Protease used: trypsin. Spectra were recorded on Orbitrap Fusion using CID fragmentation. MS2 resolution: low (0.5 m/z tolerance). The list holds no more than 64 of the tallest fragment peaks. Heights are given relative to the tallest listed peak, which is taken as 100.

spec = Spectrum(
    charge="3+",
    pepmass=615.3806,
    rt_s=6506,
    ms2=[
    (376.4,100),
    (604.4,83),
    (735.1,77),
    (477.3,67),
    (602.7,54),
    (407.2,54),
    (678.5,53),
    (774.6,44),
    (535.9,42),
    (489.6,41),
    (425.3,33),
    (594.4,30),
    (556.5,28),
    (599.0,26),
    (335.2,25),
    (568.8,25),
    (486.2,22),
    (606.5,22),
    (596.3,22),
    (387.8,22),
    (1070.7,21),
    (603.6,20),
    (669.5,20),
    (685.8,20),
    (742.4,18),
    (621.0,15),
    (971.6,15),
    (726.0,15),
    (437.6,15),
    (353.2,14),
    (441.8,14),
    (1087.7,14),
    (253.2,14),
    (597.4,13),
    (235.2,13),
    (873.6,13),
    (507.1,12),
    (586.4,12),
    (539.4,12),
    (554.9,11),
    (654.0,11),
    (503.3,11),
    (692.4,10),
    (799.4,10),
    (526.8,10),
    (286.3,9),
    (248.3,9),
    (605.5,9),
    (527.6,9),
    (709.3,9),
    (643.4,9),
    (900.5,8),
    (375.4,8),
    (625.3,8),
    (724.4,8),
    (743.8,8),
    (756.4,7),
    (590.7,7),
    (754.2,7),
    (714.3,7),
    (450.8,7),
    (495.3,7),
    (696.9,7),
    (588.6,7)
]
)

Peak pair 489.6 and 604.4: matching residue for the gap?
Gap of 114.8 observed, consistent with residue mass 115.0 for aspartate (D).

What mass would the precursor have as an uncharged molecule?
Mass (neutral) 1843.120 Da, computed as (m/z − 1.00728) × 3.

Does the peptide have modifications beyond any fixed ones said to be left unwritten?
Yes, it is modified: a TMT 6/10/11-plex tag on the N-terminus, acetylation on K10 and a TMT 6/10/11-plex tag on K13.

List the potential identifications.
[+229.1629]-NVLSVGTAVK[+42.0106]DLK[+229.1629]
Confidence in the match: 99%

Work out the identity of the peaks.
376.4: y1; 604.4: y3; 735.1: b12++; 477.3: b8-H2O++; 678.5: b11++; 774.6: y4; 535.9: b9++; 489.6: y2; 425.3: b2-H2O; 556.5: b3; 387.8: y4++; 1070.7: b9; 669.5: b11-H2O++; 621.0: b10++; 971.6: b8; 726.0: b12-H2O++; 437.6: y5++; 873.6: y5; 539.4: b3-NH3; 799.4: b6; 605.5: y3 M+1; 643.4: b4; 900.5: b7; 724.4: b5-H2O; 450.8: b7++

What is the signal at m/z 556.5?
Peak m/z 556.5 -> b3: the first 3 residues (NVL), charge 1+.